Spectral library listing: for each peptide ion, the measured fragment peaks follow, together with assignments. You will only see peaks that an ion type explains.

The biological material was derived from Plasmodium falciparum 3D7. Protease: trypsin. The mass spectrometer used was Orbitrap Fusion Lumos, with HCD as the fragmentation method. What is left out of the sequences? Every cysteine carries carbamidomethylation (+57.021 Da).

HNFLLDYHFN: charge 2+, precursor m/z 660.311
(110.071 100) immonium H / (120.081 8) immonium F / (133.061 3) y1 /
(136.076 5) immonium Y / (224.115 2) a2 / (235.083 5) b2-NH3 /
(252.109 20) b2 / (257.140 2) internal HF-CO / (262.119 4) y2-H2O /
(263.103 2) y2-NH3 / (273.136 2) internal YH-CO / (280.130 4) y2 /
(285.134 3) internal HF / (301.130 7) internal YH / (375.204 2) internal NFL /
(381.168 5) b3-H2O / (399.179 7) b3 / (416.155 2) internal DYH /
(417.189 8) y3 / (448.196 3) internal YHF / (512.264 4) b4 /
(520.746 2) b8^2+ / (529.241 2) internal LDYH / (580.249 5) y4 /
(625.345 2) b5 / (695.276 2) y5 / (740.374 8) b6 /
(875.440 5) a7 / (885.428 1) b7-H2O / (886.413 2) b7-NH3 /
(903.436 10) b7 / (921.447 2) y7 / (1182.560 3) y9
Estimated confidence: near certain